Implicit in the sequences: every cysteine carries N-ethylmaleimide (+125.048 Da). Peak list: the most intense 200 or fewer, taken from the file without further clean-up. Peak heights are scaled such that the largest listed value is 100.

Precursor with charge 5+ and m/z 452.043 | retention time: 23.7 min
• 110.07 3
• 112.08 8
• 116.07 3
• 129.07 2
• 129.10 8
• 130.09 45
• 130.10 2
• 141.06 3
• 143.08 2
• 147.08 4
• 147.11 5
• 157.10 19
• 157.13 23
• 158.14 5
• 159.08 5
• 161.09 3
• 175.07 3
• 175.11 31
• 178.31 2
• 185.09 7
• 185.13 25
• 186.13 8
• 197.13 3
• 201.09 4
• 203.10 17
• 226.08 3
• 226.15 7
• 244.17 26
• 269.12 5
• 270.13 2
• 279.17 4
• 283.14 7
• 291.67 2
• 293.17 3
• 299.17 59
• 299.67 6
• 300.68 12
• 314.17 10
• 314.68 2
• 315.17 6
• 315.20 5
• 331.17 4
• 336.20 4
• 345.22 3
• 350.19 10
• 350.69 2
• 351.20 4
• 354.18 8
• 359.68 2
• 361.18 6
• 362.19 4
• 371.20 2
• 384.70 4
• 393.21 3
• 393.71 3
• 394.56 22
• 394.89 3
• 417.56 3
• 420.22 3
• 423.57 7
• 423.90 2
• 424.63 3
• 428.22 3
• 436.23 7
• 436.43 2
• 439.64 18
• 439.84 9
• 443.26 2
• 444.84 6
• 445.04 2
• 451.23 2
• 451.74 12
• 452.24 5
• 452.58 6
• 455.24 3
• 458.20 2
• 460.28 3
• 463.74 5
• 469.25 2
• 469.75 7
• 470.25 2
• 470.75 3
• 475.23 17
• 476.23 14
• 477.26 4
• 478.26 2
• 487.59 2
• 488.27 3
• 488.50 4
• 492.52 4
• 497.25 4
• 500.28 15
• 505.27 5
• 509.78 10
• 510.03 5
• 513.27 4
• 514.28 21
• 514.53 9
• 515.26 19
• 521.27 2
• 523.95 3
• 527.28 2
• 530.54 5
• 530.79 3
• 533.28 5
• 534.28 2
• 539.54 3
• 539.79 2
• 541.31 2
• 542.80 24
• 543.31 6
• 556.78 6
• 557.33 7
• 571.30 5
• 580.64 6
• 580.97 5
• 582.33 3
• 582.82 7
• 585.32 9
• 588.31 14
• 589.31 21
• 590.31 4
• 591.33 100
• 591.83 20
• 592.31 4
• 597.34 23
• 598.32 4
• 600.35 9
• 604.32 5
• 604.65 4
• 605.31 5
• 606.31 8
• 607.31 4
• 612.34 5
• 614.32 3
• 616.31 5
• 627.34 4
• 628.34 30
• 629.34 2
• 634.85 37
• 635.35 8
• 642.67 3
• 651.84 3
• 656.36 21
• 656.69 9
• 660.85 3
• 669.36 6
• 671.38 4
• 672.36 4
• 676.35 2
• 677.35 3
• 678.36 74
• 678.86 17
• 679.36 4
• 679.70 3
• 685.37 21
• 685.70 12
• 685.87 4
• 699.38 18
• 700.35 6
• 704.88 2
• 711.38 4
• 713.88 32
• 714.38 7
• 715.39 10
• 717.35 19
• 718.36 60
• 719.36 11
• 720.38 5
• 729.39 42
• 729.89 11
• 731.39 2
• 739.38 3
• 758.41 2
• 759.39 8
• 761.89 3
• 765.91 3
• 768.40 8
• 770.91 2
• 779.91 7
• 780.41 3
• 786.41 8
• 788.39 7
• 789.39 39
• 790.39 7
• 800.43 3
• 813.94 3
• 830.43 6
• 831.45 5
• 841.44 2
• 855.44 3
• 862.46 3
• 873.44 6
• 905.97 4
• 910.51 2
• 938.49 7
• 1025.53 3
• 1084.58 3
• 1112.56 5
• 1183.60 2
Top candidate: TTSSRPSLASSPPRPHPGQAPK 99%
Chemical formula: C96H158N32O31 | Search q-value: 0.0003 | Taxon: Rhodotorula toruloides | Neutral mass: 2255.179 Da | Specificity: one end was not made by the enzyme | Residues the ladder does not order: S4-R5, P13-R14, P15-H16
Marked peaks: 110.07 = imm. H, 129.10 = y1-H2O, 130.09 = y1-NH3, 141.06 = AS-H2O internal, 147.08 = SS-CO internal, 147.11 = y1, 157.13 = LA-CO internal, 158.14 = LA-CO internal 13C, 159.08 = AS internal, 175.07 = SS internal, 175.11 = a2, 185.09 = b2-H2O, 185.13 = LA internal, 186.13 = LA internal 13C, 203.10 = b2, 226.15 = y2-H2O, 244.17 = y2, 283.14 = PGQ internal, 299.17 = y6^2, 299.67 = y6^2 13C, 315.20 = y3, 331.17 = SSR internal, 354.18 = PGQA internal, 394.56 = y11^3, 394.89 = y11^3 13C, 423.57 = y12^3, 423.90 = y12^3 13C, 443.26 = y4, 451.23 = PGQAP internal, 488.27 = PRPH internal, 500.28 = y5, 515.26 = b5-H2O, 542.80 = y10^2, 543.31 = y10^2 13C, 582.82 = y11-NH3^2, 585.32 = PPRPH internal, 591.33 = y11^2, 591.83 = y11^2 13C, 597.34 = y6, 605.31 = b18^3, 634.85 = y12^2, 635.35 = y12^2 13C, 656.36 = y19^3, 656.69 = y19^3 13C, 669.36 = y13-H2O^2, 678.36 = y13^2, 678.86 = y13^2 13C, 679.36 = y13^2 13C2, 685.37 = y20^3, 685.70 = y20^3 13C, 704.88 = y14-H2O^2, 713.88 = y14^2, 714.38 = y14^2 13C, 717.35 = b7, 813.94 = y16^2, 831.45 = y8, 862.46 = y17^2

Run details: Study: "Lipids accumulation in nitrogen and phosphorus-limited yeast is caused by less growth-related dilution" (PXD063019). The study covers Yarrowia lipolytica and Rhodotorula toruloides. Conditions of this sample: strain: IFO0880; material: cells; method: label-free data-dependent acquisition, Orbitrap Fusion Lumos. Proteolysis was carried out with trypsin. For these spectra the fragmentation method was HCD.